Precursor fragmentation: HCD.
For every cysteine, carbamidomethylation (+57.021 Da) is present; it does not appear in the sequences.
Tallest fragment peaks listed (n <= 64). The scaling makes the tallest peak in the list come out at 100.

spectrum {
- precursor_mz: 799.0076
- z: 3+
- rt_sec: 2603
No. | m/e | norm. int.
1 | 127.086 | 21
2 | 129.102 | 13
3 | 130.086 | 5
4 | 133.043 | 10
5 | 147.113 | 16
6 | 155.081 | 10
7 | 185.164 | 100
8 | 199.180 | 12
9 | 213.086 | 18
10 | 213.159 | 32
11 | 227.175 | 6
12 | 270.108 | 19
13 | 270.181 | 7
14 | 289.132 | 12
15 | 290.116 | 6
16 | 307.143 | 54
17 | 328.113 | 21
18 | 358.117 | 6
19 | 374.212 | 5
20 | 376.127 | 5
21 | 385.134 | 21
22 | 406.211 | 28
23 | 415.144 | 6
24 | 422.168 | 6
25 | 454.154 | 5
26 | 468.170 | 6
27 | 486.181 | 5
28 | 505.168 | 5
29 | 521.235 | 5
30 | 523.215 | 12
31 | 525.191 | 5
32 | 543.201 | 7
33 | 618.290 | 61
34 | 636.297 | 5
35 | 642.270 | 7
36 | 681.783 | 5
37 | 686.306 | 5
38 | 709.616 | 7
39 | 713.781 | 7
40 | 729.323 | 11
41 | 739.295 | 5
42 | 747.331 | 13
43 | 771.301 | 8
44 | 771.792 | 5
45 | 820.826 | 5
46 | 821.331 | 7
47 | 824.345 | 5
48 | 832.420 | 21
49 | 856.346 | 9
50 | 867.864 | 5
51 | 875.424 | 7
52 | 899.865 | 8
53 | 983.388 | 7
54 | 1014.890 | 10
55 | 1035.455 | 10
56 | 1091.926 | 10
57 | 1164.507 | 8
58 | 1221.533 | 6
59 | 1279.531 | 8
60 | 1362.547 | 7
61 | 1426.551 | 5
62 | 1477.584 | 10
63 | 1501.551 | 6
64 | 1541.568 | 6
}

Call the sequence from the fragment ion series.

Given a precursor m/z of 799.0076 and a charge of 3+, the neutral mass equals 2394.001 Da.

y fragments, read from the C-terminus, starting with one water and one proton (19.018):
y1 147.113: +128.095 = K
y2 307.143: +160.030 = C(+57.02)
y3 406.211: +99.068 = V
y4 521.235: +115.024 = D
y5 618.290: +97.055 = P
y6 747.331: +129.041 = E
y7 875.424: +128.093 = K
y8 1035.455: +160.031 = C(+57.02)
y9 1164.507: +129.052 = E
y10 1279.531: +115.024 = D
y11 1426.551: +147.020 = M(+15.99)
y12 1541.568: +115.017 = D
Taking the last y ion from MH+ leaves 853.44 = a gap, left open

In the b series, reading runs from the N-terminus and begins at a proton (1.007):
b2 213.159: +212.152 = a gap that may be L/I + V (this step gives no order)
b3 270.181: +57.022 = G

Joining the ladders at b 270.181 and y 1541.568: 584.27 = a gap, left open

So far the sequence reads <212.152>G<584.27>DM[+15.9949]DECKEPDVCK, with masses in place of the unread parts.

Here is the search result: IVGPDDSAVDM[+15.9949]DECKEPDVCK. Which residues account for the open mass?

212.152 Da is IV, whose residues add up to 212.152.
584.27 Da is PDDSAV, whose residues add up to 584.244.
The peptide's calculated mass is 2394.003 Da.

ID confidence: 0.99
Annotated peaks:
ion	m/z
y1	147.113
y2	307.143
y3	406.211
y4	521.235
y5	618.290
y6	747.331
y7	875.424
y8	1035.455
y9	1164.507
y10	1279.531
y11	1426.551
y11^2+	713.781
y12	1541.568
y12^2+	771.301
y13^2+	820.826
y14^2+	856.346
y15^2+	899.865
y17^2+	1014.890
y19^2+	1091.926
b2	213.159
b3	270.181
y1-H2O	129.102
y1-NH3	130.086
y2-H2O	289.132
y2-NH3	290.116
y6-H2O	729.323
y11-CH4SO^2+	681.783
y12-CH4SO	1477.584
y12-CH4SO^2+	739.295
y14-CH4SO^2+	824.345
y15-CH4SO^2+	867.864
a2	185.164
internal GP-CO	127.086
internal GP	155.081
internal PD	213.086
internal GPD	270.108
internal PDD	328.113
internal GPDD	385.134
internal PDDS	415.144
internal PDDSA	486.181
immonium C(cam)	133.043
y13^2+ iso1	821.331